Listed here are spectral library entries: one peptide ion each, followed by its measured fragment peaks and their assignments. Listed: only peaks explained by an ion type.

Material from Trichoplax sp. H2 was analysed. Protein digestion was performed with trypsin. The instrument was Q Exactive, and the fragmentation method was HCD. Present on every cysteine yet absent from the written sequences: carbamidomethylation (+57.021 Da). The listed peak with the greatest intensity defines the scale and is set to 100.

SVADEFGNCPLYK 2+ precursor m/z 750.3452
```
(120.081 8) <imm F>
(129.102 11) <y1-H2O>
(130.086 10) <y1-NH3>
(136.076 11) <imm Y>
(147.113 21) <y1>
(159.076 7) <internal AD-CO>
(159.113 100) <a2>
(187.072 14) <internal AD>
(187.107 61) <b2>
(211.144 3) <internal PL>
(217.081 3) <internal DE-CO>
(245.076 9) <internal DE>
(258.144 13) <b3>
(310.174 15) <y2>
(316.115 11) <internal ADE>
(373.173 6) <b4>
(484.201 6) <b5-H2O>
(520.312 37) <y4>
(680.343 10) <y5>
(794.386 6) <y6>
(851.404 33) <y7>
(998.474 27) <y8>
(1127.519 10) <y9>
(1242.545 13) <y10>
(1313.584 18) <y11>
```
Confidence: 0.99

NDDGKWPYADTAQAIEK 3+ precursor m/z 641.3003
```
(101.071 18) <imm Q>
(102.055 28) <imm E>
(129.102 100) <y1-H2O>
(130.086 25) <y1-NH3>
(136.076 68) <imm Y>
(147.112 37) <y1>
(159.091 42) <imm W>
(202.082 28) <a2>
(230.077 41) <b2>
(276.156 18) <y2>
(460.277 21) <y4>
(659.369 25) <y6>
(760.417 21) <y7>
(875.439 32) <y8>
(946.489 35) <y9>
(1206.581 27) <y11>
```
Confidence: 0.99

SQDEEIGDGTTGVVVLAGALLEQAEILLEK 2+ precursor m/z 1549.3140
```
(216.098 10) <b2>
(245.076 9) <internal DE>
(258.144 11) <y2-H2O>
(276.155 25) <y2>
(331.124 26) <b3>
(374.120 37) <internal DEE>
(389.239 45) <y3>
(442.158 18) <b4-H2O>
(460.164 9) <b4>
(487.201 9) <internal DEEI>
(502.323 64) <y4>
(571.197 25) <b5-H2O>
(589.209 30) <b5>
(615.408 28) <y5>
(702.297 20) <b6>
(744.448 26) <y6>
(815.486 12) <y7>
(943.546 24) <y8>
(1072.583 35) <y9>
(1185.671 31) <y10>
(1271.534 20) <b13-H2O>
(1298.756 25) <y11>
(1426.814 100) <y13>
(1497.852 71) <y14>
(1610.936 77) <y15>
(1710.002 52) <y16>
(1809.079 62) <y17>
(1965.160 29) <y19>
```
Confidence: 0.99

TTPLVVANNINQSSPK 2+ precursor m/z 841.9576
```
(129.102 7) <y1-H2O>
(130.086 13) <y1-NH3>
(147.112 5) <y1>
(175.107 6) <a2>
(183.149 55) <internal PL-CO>
(203.102 6) <b2>
(211.144 100) <internal PL>
(244.165 26) <y2>
(282.145 12) <b3-H2O>
(310.212 76) <internal PLV>
(331.196 18) <y3>
(409.281 28) <internal PLVV>
(413.239 13) <b4>
(418.228 13) <y4>
(494.298 17) <b5-H2O>
(512.303 7) <b5>
(546.288 5) <y5>
(660.327 26) <y6>
(740.908 35) <y14^2>
(773.417 11) <y7>
(887.462 21) <y8>
(984.477 5) <y9-NH3>
(1001.496 39) <y9>
(1072.532 57) <y10>
(1171.607 64) <y11>
(1270.671 28) <y12>
```
Confidence: 0.99